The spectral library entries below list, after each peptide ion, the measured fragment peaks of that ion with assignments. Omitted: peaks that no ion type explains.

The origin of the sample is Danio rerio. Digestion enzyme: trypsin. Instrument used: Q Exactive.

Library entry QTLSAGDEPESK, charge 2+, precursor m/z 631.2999
Mz 460.239 | rel_int 100 | annotation y_4
Mz 761.328 | rel_int 70 | annotation y_7
Mz 919.397 | rel_int 60 | annotation y_9
Mz 234.144 | rel_int 53 | annotation y_2
Mz 832.365 | rel_int 43 | annotation y_8
Mz 622.291 | rel_int 39 | annotation p-18^2
Mz 129.102 | rel_int 35 | annotation y_1-18
Mz 212.102 | rel_int 35 | annotation b_2-18
Mz 1032.481 | rel_int 33 | annotation y_10
Mz 589.281 | rel_int 32 | annotation y_5
Mz 230.113 | rel_int 27 | annotation b_2
Mz 571.271 | rel_int 25 | annotation y_5-18
Mz 147.112 | rel_int 20 | annotation y_1
Mz 784.344 | rel_int 19 | annotation b_8-18
Mz 101.071 | rel_int 17 | annotation a_1
Mz 655.301 | rel_int 16 | annotation b_7-18
Mz 325.186 | rel_int 16 | annotation b_3-18
Mz 227.102 | rel_int 15 | annotation int(EP)
Mz 413.200 | rel_int 15 | annotation b_4-17
Mz 202.118 | rel_int 14 | annotation a_2
Mz 130.086 | rel_int 11 | annotation y_1-17
Mz 314.134 | rel_int 10 | annotation int(PES)
Mz 1010.435 | rel_int 10 | annotation b_10-18
Mz 216.133 | rel_int 10 | annotation y_2-18
Mz 213.087 | rel_int 9 | annotation b_2-17
Mz 326.169 | rel_int 9 | annotation b_3-17
Mz 442.231 | rel_int 9 | annotation y_4-18
How sure: 99%